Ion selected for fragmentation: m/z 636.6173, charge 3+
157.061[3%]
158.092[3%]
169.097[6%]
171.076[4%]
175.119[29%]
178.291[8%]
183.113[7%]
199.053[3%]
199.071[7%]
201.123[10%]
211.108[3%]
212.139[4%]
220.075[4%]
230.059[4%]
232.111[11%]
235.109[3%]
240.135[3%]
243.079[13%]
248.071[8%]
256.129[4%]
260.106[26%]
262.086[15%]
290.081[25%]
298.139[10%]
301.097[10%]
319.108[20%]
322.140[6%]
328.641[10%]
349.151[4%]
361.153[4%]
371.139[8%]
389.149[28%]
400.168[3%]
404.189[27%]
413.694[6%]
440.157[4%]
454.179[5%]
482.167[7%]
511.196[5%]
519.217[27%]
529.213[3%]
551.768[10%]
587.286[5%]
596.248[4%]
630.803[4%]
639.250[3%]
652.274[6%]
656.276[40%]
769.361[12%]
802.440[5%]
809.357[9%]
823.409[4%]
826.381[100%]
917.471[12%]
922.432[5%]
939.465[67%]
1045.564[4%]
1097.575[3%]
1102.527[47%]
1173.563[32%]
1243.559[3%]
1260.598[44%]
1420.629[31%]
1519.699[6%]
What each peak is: y7 = 826.38 | y8 = 939.47 | y9 = 1102.53 | y11 = 1260.60 | y5 = 656.28 | y10 = 1173.56 | y12 = 1420.63 | y1 = 175.12 | b3 = 389.15 | y3 = 404.19 | y4 = 519.22 | b2 = 260.11 | int C(+57.02)E = 290.08 | int C(+57.02)SA = 319.11 | int C(+57.02)E-28 = 262.09 | y6 = 769.36 | a2 = 232.11 | y5^2 = 328.64 | int C(+57.02)SA-18 = 301.10 | y9^2 = 551.77 | y7-17 = 809.36 | b3-18 = 371.14 | int C(+57.02)S = 248.07 | int C(+57.02)SAY = 482.17 | y13 = 1519.70 | y7^2 = 413.69 | int SAY = 322.14 | y10^2 = 587.29 | y8-17 = 922.43 | y11^2 = 630.80 | int C(+57.02)S-28 = 220.08 | a3 = 361.15 | int C(+57.02)S-18 = 230.06 | int AY = 235.11 | y5-17 = 639.25 | y1-17 = 158.09
Leading candidate: VC(+57.02)EVC(+57.02)SAYLGLHDNDR [very strong, 99%]
Chemical formula: C78H122N24O28S2
Monoisotopic mass: 1906.8302 Da
Mass error: -0.1 ppm
Explained intensity: 82%
Backbone bonds with an ion: 13 of 15
Neutral mass: 1906.830 Da
Residues the ladder does not order: V1-C2, N14-D15

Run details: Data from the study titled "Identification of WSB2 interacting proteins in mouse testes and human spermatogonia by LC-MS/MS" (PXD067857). The study's record names Homo sapiens and Mus musculus. Experimental condition: material: testis lysate; treatment: anti-WSB2 pull-down. Peptides were produced with trypsin as the protease. Run on Orbitrap Fusion Lumos. Processing: isotope clusters collapsed and converted to charge 1; other peaks left as measured.